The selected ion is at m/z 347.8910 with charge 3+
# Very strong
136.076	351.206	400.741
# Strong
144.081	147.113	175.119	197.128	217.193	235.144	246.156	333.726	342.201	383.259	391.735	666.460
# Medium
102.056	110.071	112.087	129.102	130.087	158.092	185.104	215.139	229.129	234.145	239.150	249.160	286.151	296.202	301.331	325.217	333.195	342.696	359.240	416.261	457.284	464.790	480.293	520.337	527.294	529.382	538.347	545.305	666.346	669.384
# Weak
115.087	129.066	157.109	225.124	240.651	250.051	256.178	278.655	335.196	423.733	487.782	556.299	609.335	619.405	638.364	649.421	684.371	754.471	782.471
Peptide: IYVHRLIK
Estimated confidence: very strong, 99%
Modifications: none; Chemical formula: C50H84N14O10; Theoretical neutral mass: 1040.6495 Da; Share of listed intensity explained: 29%; Bonds covered: 7 of 7; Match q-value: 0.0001; From protein: Succinyl-CoA:3-ketoacid coenzyme A transferase 1, mitochondrial (Oxct1, Q9D0K2); Protein positions: 264-271; Taxon: Mus musculus; Neutral mass: 1040.651 Da; Order not shown by the fragments: none
Labelled peaks: 147.113 is y(1), 529.382 is y(4), 333.726 is y(5)^2, 383.259 is y(6)^2, 464.790 is y(7)^2, 669.384 is b(5), 335.196 is b(5)^2, 782.471 is b(6), 391.735 is b(6)^2, 129.102 is y(1)-18, 130.087 is y(1)-17, 649.421 is y(5)-17, 249.160 is a(2), 754.471 is a(6), 520.337 is int HRLI, 556.299 is int YVHR, 110.071 is imm(H), 112.087 is imm(R-17), 136.076 is imm(Y)

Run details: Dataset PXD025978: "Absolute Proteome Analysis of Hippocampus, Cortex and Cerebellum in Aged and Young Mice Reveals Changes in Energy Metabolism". Species of origin: Mus musculus. Brain regions lysed in SDS; MED FASP digestion with LysC then trypsin without cysteine alkylation; LC-MS/MS on Q Exactive HF; MaxQuant analysis with total protein approach quantification. Conditions of this sample: strain: C57BL/10J; extract: SDS lysate, MED FASP LysC and trypsin digest. Protein cleavage by trypsin. Instrument used: Q Exactive HF. Fragmentation used: HCD.